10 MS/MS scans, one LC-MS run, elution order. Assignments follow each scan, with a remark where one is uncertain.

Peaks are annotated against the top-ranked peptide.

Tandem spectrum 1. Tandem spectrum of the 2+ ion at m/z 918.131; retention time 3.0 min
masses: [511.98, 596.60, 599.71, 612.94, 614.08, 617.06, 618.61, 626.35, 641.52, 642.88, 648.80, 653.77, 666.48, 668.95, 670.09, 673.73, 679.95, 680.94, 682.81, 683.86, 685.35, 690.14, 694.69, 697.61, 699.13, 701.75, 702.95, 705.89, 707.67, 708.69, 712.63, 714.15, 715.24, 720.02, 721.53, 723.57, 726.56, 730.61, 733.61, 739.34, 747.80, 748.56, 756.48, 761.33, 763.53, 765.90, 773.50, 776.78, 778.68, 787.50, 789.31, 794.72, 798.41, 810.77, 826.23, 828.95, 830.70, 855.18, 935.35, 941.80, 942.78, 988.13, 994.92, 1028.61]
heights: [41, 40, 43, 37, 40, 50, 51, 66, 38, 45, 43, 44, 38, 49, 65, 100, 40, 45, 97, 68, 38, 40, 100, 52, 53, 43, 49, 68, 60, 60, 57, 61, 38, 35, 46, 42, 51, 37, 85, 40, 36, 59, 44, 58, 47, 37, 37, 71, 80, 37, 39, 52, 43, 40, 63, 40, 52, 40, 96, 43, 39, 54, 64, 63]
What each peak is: nothing assigned
First choice: unassigned

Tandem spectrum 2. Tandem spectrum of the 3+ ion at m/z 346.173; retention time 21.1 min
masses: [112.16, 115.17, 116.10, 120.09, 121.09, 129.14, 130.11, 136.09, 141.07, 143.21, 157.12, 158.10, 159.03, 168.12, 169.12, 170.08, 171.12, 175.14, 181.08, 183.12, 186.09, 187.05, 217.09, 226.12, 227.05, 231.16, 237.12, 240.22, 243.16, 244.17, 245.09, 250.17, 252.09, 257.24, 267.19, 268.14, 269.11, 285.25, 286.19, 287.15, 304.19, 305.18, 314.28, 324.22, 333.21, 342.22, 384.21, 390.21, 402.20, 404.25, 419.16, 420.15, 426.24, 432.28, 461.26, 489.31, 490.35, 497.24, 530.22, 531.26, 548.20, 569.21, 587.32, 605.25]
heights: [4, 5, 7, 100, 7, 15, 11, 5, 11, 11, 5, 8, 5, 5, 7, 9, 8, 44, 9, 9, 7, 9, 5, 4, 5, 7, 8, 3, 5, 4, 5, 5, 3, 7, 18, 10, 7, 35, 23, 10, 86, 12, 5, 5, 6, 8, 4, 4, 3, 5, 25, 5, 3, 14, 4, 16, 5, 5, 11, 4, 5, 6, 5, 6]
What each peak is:
175.14,y1
304.19,y2
419.16,y3
548.20,y4
605.25,y5
426.24,y7++
186.09,b2
285.25,b3
143.21,b3++
432.28,b4
489.31,b5
402.20,y3-NH3
530.22,y4-H2O
168.12,b2-H2O
169.12,b2-NH3
267.19,b3-H2O
257.24,a3
120.09,immonium F
420.15,y3 isotope
490.35,b5 isotope
First choice: KGVFGEDER (prob. 98%)

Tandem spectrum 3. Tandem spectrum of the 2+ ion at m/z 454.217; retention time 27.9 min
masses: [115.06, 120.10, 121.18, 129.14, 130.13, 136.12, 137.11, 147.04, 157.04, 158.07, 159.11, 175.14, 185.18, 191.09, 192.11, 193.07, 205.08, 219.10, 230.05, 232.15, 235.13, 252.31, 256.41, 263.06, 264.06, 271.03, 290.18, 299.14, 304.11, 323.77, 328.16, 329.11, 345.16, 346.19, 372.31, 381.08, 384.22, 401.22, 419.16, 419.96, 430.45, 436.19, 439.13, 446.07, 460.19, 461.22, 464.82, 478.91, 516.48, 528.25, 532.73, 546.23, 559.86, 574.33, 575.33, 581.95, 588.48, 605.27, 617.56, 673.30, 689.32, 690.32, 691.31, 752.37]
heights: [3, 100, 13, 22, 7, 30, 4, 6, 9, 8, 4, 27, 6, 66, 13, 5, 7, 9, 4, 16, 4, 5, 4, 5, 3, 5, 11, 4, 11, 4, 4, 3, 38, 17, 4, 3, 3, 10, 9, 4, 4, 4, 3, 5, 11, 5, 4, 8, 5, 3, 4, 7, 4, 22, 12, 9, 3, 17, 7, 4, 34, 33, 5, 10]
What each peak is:
175.14,y1
232.15,y2
345.16,y3
460.19,y4
574.33,y5
689.32,y6
419.16,y7++
219.10,b2
157.04,y1-H2O
328.16,y3-NH3
546.23,b5-NH3
191.09,a2
120.10,immonium F
461.22,y4 isotope
First choice: AFDNDIGR (prob. 98%)

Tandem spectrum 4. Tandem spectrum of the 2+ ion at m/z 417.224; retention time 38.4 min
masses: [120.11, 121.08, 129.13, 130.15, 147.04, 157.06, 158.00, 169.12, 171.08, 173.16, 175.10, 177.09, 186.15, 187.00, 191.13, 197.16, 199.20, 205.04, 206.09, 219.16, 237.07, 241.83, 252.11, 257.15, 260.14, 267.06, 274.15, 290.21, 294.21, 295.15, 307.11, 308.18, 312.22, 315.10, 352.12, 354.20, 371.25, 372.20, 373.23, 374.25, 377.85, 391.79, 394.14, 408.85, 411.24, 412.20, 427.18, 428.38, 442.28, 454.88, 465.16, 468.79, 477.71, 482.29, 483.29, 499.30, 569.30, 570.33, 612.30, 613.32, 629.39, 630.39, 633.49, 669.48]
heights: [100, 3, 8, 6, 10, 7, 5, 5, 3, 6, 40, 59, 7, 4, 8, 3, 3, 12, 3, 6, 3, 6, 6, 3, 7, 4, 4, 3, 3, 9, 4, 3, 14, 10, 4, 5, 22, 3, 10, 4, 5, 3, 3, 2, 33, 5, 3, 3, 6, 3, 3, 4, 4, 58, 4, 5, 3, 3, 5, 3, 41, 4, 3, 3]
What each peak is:
175.10,y1
312.22,y2
411.24,y3
482.29,y4
629.39,y5
315.10,y5++
205.04,b2
352.12,b3
157.06,y1-H2O
294.21,y2-H2O
295.15,y2-NH3
612.30,y5-NH3
177.09,a2
120.11,immonium F
412.20,y3 isotope
483.29,y4 isotope
630.39,y5 isotope
First choice: GFFAVHR (prob. 85%)

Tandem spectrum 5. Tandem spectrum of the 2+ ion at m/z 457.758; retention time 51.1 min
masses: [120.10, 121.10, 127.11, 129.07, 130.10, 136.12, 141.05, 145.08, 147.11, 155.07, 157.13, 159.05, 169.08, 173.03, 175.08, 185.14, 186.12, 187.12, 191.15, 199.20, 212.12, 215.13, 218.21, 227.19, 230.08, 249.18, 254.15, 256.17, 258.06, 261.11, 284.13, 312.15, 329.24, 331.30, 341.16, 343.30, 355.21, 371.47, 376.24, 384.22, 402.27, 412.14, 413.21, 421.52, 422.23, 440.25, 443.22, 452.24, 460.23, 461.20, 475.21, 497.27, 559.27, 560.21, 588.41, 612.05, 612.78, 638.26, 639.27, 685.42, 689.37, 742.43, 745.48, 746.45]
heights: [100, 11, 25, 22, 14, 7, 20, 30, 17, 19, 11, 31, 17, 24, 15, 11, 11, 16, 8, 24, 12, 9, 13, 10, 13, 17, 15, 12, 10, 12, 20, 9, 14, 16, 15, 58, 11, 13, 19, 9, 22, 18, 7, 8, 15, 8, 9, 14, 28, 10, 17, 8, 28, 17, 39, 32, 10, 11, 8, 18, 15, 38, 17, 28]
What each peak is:
147.11,y1
218.21,y2
331.30,y3
402.27,y4
588.41,y5
685.42,y6
343.30,y6++
742.43,y7
422.23,y8++
173.03,b2
230.08,b3
129.07,y1-H2O
155.07,b2-H2O
212.12,b3-H2O
145.08,a2
159.05,immonium W
First choice: ATGPWALAK (prob. 99%)

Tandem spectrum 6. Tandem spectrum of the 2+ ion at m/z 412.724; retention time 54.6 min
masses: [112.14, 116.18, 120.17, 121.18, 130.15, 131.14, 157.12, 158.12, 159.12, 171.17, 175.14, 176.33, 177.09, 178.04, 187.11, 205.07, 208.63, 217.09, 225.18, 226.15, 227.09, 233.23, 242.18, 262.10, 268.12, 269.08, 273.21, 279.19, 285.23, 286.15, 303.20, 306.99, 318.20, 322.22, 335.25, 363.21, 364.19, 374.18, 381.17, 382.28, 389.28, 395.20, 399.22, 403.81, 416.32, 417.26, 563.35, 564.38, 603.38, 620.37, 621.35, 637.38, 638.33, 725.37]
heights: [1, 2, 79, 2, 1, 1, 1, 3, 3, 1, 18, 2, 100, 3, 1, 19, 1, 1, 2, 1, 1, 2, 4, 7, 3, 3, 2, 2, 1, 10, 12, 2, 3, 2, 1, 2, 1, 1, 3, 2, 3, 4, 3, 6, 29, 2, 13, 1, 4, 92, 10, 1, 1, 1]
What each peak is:
175.14,y1
303.20,y2
416.32,y3
563.35,y4
620.37,y5
205.07,b2
262.10,b3
158.12,y1-NH3
286.15,y2-NH3
399.22,y3-NH3
603.38,y5-NH3
177.09,a2
381.17,a4
403.81,prec-H2O++
120.17,immonium F
417.26,y3 isotope
564.38,y4 isotope
621.35,y5 isotope
First choice: GFGFIQR (prob. 85%)

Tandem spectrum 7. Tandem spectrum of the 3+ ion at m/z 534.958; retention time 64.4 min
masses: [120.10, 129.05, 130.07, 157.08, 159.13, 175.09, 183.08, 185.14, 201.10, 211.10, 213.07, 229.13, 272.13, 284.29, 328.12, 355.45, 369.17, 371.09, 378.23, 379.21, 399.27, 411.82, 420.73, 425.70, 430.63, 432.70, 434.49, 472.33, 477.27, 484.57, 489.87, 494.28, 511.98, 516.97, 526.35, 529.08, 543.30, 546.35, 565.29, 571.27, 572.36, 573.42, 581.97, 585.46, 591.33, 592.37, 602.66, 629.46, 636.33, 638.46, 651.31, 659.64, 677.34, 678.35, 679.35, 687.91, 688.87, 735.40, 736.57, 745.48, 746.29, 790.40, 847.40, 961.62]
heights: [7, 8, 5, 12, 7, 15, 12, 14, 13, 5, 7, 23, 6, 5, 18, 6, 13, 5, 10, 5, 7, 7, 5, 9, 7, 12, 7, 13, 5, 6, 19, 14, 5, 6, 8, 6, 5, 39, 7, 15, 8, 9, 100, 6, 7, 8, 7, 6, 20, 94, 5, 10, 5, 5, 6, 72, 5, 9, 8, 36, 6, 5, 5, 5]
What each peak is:
175.09,y1
494.28,y3
432.70,y7++
489.87,y8++
546.35,y9++
581.97,y10++
638.46,y11++
687.91,y12++
745.48,y13++
229.13,b2
328.12,b3
157.08,y1-H2O
477.27,y3-NH3
591.33,y4-H2O
592.37,y4-NH3
790.40,y6-NH3
211.10,b2-H2O
201.10,a2
First choice: LDVLALNGPTDYRR (prob. 99%)

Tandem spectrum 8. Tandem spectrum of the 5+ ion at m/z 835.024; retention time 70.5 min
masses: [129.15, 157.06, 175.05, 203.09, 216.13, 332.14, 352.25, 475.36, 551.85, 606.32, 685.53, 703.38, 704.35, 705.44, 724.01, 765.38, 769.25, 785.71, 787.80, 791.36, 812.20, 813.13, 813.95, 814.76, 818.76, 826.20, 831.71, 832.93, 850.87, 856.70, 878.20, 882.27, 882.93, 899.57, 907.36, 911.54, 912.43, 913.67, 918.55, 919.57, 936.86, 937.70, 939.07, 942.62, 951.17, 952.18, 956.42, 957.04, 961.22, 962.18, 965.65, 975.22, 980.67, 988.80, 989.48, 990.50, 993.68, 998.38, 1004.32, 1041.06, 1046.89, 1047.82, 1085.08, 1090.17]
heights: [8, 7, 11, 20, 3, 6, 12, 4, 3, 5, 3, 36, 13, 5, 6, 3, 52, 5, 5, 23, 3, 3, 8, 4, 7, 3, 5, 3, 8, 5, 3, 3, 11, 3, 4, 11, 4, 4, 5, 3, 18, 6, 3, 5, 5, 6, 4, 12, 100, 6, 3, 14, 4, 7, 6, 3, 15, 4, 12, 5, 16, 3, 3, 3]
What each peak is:
475.36,y4
606.32,y5
703.38,y6
352.25,y6++
918.55,y8
989.48,y9
769.25,y21+++
203.09,b2
332.14,b3
157.06,y1-H2O
175.05,y1 or a2
704.35,y6 isotope
919.57,y8 isotope
990.50,y9 isotope
First choice: SDEPTDQFSEREALLFHSEGRPGKIEIIASKPMATQR (prob. 90%)

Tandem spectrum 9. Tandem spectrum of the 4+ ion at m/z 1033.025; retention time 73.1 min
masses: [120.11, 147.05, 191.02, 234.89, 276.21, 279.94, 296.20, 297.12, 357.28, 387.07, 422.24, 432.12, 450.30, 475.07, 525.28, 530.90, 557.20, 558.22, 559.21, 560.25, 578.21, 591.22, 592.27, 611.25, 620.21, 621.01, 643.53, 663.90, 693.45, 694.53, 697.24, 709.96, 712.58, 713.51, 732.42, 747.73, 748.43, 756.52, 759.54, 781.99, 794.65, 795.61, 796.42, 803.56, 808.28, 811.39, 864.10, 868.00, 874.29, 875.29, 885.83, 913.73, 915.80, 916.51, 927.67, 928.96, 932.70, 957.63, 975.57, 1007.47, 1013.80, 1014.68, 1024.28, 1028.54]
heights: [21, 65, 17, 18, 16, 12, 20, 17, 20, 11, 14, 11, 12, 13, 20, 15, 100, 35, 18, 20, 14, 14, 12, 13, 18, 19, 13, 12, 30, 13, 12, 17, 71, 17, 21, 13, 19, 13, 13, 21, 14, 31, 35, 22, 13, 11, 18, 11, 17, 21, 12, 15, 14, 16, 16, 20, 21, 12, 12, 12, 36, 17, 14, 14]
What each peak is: nothing assigned
First choice: unidentified

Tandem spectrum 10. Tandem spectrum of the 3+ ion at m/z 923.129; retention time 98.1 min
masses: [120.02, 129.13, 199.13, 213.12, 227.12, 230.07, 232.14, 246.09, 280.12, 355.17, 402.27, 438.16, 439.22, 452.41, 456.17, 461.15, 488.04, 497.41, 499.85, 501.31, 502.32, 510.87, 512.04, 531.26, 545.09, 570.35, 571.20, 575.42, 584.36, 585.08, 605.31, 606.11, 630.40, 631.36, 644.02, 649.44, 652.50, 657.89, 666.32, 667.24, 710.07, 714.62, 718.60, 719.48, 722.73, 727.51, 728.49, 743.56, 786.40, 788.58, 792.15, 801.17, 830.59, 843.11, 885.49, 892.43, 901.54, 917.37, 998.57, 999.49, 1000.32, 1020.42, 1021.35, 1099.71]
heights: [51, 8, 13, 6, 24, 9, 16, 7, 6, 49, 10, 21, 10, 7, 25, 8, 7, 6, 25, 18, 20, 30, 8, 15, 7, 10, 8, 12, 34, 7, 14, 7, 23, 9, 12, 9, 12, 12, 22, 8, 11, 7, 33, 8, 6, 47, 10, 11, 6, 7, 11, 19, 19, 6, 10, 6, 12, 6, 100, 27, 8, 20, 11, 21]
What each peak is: nothing assigned
First choice: unassigned

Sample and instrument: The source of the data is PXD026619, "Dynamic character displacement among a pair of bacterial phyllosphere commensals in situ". Organisms in this study: Rhizobium sp. Leaf68 and Sphingomonas sp. Leaf257. Proteins were proteolysed with trypsin. Instrument and fragmentation method: Orbitrap Fusion, HCD. Expect fragment mass errors of up to 0.5 m/z.